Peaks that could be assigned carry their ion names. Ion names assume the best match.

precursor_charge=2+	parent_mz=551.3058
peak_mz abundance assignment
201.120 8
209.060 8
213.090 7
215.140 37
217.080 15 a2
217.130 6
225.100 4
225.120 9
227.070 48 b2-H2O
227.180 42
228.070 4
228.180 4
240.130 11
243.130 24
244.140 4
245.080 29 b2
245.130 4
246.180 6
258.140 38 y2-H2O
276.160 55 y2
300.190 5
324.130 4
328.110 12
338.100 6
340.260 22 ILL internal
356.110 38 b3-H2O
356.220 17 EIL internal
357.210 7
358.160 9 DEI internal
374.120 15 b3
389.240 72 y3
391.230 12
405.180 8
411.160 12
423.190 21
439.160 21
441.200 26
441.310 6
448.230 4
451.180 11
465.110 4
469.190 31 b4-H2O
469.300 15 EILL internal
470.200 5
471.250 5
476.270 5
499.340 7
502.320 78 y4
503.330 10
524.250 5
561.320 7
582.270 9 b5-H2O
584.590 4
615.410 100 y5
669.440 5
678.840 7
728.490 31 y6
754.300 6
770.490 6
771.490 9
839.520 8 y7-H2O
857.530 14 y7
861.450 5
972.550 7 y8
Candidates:
#1 EDEILLLEK (99%)
Formula: C49H84N10O18
Theoretical neutral mass: 1100.5965 Da
Precursor error: +0.5 ppm
Bonds covered: 7 of 8
Protein match: Melanoma inhibitory activity protein 2 (Mia2, A0A8I5ZSK4)
Taxon: Rattus norvegicus
Peptide ends: one end was not made by the enzyme

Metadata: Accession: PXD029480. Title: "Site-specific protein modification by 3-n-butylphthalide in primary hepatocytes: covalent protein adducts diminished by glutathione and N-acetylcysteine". Sample: Rattus norvegicus. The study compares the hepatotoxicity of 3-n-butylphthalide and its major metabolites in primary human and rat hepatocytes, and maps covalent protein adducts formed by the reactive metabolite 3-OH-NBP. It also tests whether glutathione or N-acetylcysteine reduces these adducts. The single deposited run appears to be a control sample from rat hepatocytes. The peptides result from digestion with trypsin. Data acquired on Q Exactive HF-X.